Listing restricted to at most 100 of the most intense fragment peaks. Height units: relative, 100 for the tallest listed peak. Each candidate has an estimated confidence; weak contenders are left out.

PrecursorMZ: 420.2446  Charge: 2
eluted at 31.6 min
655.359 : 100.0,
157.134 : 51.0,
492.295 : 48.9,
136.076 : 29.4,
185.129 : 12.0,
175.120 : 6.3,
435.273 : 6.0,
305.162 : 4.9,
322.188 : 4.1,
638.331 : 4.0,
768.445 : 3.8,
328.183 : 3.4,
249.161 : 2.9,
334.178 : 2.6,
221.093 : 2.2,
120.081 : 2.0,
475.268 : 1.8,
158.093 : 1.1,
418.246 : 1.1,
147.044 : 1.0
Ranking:
#1 ALYGLFR, confident
Modifications: none
Cleavages seen: 6 of 6
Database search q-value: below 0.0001
From protein: Heavy metal-binding domain-containing protein (MMP0025, Q6M192)
Location: 41-47
Organism: Methanococcus maripaludis
Residues whose order the peaks leave open: none
Peak assignments: y1 (175.120) | y2 (322.188) | y3 (435.273) | y4 (492.295) | y5 (655.359) | y5++ (328.183) | y6 (768.445) | b2 (185.129) | y1-NH3 (158.093) | y2-NH3 (305.162) | y3-NH3 (418.246) | y4-NH3 (475.268) | y5-NH3 (638.331) | a2 (157.134) | int. YG (221.093) | int. LYG (334.178) | imm F (120.081) | imm Y (136.076)

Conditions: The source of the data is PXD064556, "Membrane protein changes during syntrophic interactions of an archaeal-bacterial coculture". The study covers Nitratidesulfovibrio vulgaris str. Hildenborough and Methanococcus maripaludis S2. Experimental condition: material: whole cells; medium: CCMA medium, anaerobic, 37 °C; time: stationary phase. The protein sample was treated with trypsin for digestion. MS instrument: Orbitrap Exploris 480 | fragmentation: HCD.